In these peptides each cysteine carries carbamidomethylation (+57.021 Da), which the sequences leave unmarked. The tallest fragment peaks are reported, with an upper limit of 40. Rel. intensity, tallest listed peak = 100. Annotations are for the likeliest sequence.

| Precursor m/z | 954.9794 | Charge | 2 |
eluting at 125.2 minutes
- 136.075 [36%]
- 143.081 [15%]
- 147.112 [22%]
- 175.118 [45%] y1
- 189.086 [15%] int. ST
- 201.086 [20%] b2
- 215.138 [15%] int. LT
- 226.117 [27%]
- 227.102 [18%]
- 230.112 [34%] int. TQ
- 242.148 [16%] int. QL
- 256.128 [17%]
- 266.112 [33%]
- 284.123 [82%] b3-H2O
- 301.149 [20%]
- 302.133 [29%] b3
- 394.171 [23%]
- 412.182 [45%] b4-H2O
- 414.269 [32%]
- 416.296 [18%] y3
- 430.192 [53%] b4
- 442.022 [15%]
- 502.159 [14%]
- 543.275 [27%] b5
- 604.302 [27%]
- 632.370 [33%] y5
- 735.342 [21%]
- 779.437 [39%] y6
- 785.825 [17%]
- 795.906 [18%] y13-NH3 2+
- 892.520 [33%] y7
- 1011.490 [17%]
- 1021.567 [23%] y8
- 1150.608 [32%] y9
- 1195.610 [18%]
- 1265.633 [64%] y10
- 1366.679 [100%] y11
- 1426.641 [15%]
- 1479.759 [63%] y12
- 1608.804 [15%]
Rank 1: [Acetyl]-ASTQLTDEELFSELKR (0.99)
Mods: acetylation on the N-terminus
Molecular formula: C82H133N21O31
Calculated mass: 1907.9476 Da
Mass error: -1.8 ppm
Intensity explained: 67%
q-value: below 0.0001
Protein: Inner nuclear membrane protein Man1 (LEMD3, A0A671TQA9)
Stretches of unproven order: A1-S2, S12-E13, L14-K15

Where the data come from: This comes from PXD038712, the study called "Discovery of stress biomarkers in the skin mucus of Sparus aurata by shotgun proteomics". The sample analysed here came from Sparus aurata. Experimental condition: material: skin mucus; treatment: hypoxia. The protease here was trypsin. Mass spectrometer: Q Exactive.